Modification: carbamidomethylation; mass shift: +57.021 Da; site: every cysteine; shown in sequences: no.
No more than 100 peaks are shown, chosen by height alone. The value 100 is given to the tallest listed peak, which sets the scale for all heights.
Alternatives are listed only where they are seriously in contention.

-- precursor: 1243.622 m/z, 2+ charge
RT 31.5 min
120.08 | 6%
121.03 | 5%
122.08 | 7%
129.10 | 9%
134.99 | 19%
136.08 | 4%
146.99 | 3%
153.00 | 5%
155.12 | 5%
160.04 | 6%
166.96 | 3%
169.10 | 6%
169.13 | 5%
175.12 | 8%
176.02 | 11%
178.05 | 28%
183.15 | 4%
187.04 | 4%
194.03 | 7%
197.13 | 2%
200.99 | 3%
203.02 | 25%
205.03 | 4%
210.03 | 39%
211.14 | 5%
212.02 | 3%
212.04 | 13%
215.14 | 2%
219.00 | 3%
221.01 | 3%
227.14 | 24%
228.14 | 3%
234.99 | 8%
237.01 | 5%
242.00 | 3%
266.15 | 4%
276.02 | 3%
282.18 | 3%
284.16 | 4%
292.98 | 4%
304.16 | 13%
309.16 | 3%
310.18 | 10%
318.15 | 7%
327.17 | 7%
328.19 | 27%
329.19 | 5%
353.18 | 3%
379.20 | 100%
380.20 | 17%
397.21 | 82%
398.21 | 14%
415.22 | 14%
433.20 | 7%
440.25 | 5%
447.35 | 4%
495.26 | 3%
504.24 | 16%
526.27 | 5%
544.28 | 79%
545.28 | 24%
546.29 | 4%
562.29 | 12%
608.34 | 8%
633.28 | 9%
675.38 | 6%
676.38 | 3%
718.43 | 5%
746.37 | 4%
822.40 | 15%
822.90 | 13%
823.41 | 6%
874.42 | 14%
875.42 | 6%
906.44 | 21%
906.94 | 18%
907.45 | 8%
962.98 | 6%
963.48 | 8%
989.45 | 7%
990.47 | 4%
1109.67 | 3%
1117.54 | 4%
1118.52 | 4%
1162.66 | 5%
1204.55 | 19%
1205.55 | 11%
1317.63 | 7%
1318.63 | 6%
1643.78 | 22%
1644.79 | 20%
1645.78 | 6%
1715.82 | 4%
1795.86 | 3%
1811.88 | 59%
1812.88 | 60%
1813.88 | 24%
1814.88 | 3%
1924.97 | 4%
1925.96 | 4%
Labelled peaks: 175.12 [y1], 304.16 [y2], 433.20 [y3], 504.24 [y4], 633.28 [y5], 746.37 [y6], 874.42 [y7], 989.45 [y8], 1204.55 [y10], 1317.63 [y11], 1643.78 [y14], 822.40 [y14^2], 1811.88 [y16], 906.44 [y16^2], 1924.97 [y17], 962.98 [y17^2], 227.14 [b2], 328.19 [b3], 415.22 [b4], 562.29 [b5], 675.38 [b6], 310.18 [b3-H2O], 397.21 [b4-H2O], 544.28 [b5-H2O], 169.10 [internal PA], 183.15 [internal LP-CO], 197.13 [internal LT-H2O], 211.14 [internal LP], 215.14 [internal LT], 266.15 [internal PAP], 282.18 [internal LPA], 309.16 [internal PTQ-H2O], 327.17 [internal PTQ], 440.25 [internal PTQL], 495.26 [internal PAPTQ], 608.34 [internal PAPTQL], 120.08 [Imm-F], 228.14 [b2 M+1], 329.19 [b3 M+1], 398.21 [b4-H2O M+1], 545.28 [b5-H2O M+1], 546.29 [b5-H2O M+2], 676.38 [b6 M+1], 822.90 [y14^2 M+1], 875.42 [y7 M+1], 906.94 [y16^2 M+1], 907.45 [y16^2 M+2], 963.48 [y17^2 M+1], 1205.55 [y10 M+1], 1318.63 [y11 M+1], 1644.79 [y14 M+1], 1812.88 [y16 M+1], 1813.88 [y16 M+2], 1814.88 [y16 M+3]
Interpretation: (+42.01)-ALTSFLPAPTQLSQDQLEAEER [very high]
Modified residues: acetylation on the N-terminus
Explained intensity: 64%
Bond coverage: 16 of 21
From protein: SNW domain-containing protein 1 (Snw1, Q9CSN1)
Residues: 2-23
Organism: Mus musculus
Observed mass: 2485.229 Da
Order not shown by the fragments: A1-L2, P7-A8, P9-Q11, S13-Q14

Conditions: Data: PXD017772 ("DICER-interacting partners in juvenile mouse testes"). This one is from Mus musculus. Experimental condition: material: testis lysate; time: 17-18 days postpartum; treatment: anti-DICER immunoprecipitation; extract: immunoprecipitate, on-bead trypsin digest. Enzyme: trypsin. The fragmentation method was HCD, and the measurements were made on Q Exactive HF-X.